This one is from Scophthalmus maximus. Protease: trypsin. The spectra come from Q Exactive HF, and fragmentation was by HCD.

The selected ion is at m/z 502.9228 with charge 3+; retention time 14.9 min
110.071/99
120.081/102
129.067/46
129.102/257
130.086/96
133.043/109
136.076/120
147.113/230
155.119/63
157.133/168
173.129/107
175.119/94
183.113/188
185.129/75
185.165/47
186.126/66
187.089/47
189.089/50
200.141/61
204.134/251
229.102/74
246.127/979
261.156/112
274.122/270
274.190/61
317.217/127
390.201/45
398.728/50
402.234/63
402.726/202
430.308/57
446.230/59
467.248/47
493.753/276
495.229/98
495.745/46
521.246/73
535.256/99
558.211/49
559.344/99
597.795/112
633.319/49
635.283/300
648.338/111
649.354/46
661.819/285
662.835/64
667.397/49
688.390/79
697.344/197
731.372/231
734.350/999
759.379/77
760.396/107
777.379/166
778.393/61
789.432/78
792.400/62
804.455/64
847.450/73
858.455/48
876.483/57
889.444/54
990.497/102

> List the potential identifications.
- LAGAGFTEDKDNIR [99%]

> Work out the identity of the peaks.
{"y12^2": 661.819, "y13^2": 697.344, "a2": 157.133, "y10^2": 597.795, "y6": 760.396, "b10": 990.497, "immonium F": 120.081, "y1": 175.119, "b2": 185.129, "y7": 889.444, "y11^2": 633.319, "b10^2": 495.745}

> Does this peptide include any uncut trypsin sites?
The peptide has 1, after K10.

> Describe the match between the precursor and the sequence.
Referenced to the computed m/z of 502.9231, the error is -0.6 ppm.